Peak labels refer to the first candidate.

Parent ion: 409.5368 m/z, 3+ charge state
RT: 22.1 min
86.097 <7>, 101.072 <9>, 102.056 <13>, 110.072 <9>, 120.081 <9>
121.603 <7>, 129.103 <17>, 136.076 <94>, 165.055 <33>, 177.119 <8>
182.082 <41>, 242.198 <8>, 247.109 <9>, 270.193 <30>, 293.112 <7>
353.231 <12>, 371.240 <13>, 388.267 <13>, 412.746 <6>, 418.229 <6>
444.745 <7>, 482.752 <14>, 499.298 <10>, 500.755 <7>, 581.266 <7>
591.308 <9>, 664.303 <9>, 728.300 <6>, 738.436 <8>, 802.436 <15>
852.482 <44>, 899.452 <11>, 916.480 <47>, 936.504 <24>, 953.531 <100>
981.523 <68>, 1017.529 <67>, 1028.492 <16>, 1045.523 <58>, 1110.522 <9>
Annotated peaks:
m/z 86.097: imm L/I
m/z 101.072: imm Q
m/z 102.056: imm E
m/z 136.076: imm Y
m/z 177.119: b3-H2O++
m/z 182.082: y1+
m/z 242.198: a2+
m/z 270.193: b2+
m/z 293.112: y2-H2O+
m/z 353.231: b3-H2O+
m/z 371.240: b3+
m/z 499.298: b4+
m/z 581.266: y4+
m/z 664.303: y5-CH4SO+
m/z 728.300: y5+
m/z 738.436: b6-CH4SO+
m/z 802.436: b6+
m/z 852.482: b7-CH4SO+
m/z 899.452: b7-NH3+
m/z 916.480: b7+
m/z 981.523: b8-CH4SO+
m/z 1017.529: a8+
m/z 1028.492: b8-NH3+
m/z 1045.523: b8+
Ranking:
1. RLTQM[Oxidation]RNEY - 99%
Mods: oxidation on M5
Monoisotopic mass: 1225.5874 Da
Matched intensity: 69%
Bond coverage: 7 of 8
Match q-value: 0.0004
Protein: Ninein (NIN, Q8N4C6)
Organism: Homo sapiens
Order not shown by the fragments: R1-L2

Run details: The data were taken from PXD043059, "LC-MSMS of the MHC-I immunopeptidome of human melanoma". The sample under study is from Homo sapiens. Sample conditions: extract: MHC class I immunoprecipitated peptides. The spectra come from peptides that were not subjected to protease digestion. Instrument | orbitrap.